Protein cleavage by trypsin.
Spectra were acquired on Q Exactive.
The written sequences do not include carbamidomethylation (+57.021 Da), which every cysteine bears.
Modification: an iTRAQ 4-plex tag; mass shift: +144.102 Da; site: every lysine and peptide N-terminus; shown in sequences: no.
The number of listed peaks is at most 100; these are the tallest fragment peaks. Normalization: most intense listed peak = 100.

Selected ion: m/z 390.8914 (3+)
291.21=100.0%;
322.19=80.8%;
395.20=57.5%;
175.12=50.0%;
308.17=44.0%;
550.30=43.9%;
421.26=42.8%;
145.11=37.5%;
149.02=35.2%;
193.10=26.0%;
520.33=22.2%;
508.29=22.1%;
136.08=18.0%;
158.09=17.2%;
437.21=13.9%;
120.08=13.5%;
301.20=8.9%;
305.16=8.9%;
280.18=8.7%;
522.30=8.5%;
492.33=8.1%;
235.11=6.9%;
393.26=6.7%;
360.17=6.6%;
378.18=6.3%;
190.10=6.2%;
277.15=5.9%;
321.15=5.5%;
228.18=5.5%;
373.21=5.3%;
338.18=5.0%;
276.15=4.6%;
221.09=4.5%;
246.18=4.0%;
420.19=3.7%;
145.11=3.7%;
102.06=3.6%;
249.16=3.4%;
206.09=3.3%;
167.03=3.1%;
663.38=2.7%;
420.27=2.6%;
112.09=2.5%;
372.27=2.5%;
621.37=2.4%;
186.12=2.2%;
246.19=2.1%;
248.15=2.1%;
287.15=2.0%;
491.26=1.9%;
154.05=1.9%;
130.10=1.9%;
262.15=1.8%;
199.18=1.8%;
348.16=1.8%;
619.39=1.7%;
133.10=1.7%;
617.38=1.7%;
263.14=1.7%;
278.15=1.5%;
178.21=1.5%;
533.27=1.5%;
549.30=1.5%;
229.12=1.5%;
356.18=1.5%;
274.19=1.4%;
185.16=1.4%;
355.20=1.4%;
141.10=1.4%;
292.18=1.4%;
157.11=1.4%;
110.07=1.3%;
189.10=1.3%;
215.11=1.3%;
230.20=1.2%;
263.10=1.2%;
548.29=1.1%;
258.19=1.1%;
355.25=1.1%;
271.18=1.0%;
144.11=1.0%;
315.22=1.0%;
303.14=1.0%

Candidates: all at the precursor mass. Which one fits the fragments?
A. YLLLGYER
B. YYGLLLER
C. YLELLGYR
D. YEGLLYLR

C
Ion types: b and y; matched: 3 for A, 2 for B, 9 for C and 3 for D.

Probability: 99%
Peak annotations: {"imm E": 102.06, "imm R-NH3": 112.09, "imm Y": 136.08, "whole tag": 145.11, "y1-H2O": 157.11, "y1-NH3": 158.09, "y1": 175.12, "internal-GY-CO": 193.10, "internal-GY": 221.09, "a1": 280.18, "b1": 308.17, "y2-NH3": 321.15, "y2": 338.18, "y3-NH3": 378.18, "a2": 393.26, "y3": 395.20, "b2": 421.26, "y4-NH3": 491.26, "y4": 508.29, "a3": 522.30, "b3": 550.30, "y5": 621.37, "b4": 663.38}